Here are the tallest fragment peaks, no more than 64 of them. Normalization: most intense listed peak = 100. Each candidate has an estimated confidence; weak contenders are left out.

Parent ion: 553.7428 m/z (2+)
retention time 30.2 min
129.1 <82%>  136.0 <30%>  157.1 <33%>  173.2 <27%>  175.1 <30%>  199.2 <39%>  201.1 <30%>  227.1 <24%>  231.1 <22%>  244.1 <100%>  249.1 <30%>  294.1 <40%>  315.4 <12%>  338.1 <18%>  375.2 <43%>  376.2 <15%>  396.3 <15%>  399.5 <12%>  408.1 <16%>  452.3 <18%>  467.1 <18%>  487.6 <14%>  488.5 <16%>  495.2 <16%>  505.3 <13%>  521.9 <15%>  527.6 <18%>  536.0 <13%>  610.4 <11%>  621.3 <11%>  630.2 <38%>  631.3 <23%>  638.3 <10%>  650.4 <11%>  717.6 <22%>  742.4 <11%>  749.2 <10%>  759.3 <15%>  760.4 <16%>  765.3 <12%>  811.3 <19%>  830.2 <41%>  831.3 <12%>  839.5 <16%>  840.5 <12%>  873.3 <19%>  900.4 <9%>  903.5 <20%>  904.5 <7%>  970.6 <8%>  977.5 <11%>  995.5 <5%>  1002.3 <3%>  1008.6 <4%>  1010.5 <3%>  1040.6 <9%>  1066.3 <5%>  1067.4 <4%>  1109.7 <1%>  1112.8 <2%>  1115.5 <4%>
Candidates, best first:
1. EFAEYEYR (secure)
Formula: C51H67N11O17
Calculated monoisotopic mass: 1105.4716 Da
Mass error: -0.5 ppm
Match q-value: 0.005
Explained peaks:
* 830.2 = y6
* 630.2 = y4
* 157.1 = y1-H2O
* 249.1 = a2
* 175.1 = y1
* 136.0 = Y immonium
* 338.1 = y2
* 467.1 = y3
* 759.3 = y5
* 831.3 = y6 isotope
* 977.5 = y7

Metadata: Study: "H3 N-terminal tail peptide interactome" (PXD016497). The sample was prepared from Xenopus laevis. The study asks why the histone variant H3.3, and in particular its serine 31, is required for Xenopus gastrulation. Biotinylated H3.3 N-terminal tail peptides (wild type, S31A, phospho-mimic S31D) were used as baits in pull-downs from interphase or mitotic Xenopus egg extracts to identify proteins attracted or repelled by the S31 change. Conditions of this sample: material: egg extract; extract: biotinylated H3.3 N-terminal tail peptide pull-down, streptavidin beads. Digestion was done with trypsin. Fragment spectra were generated by HCD and measured on Orbitrap Fusion. The fragment scans are low resolution (about ±0.5 m/z).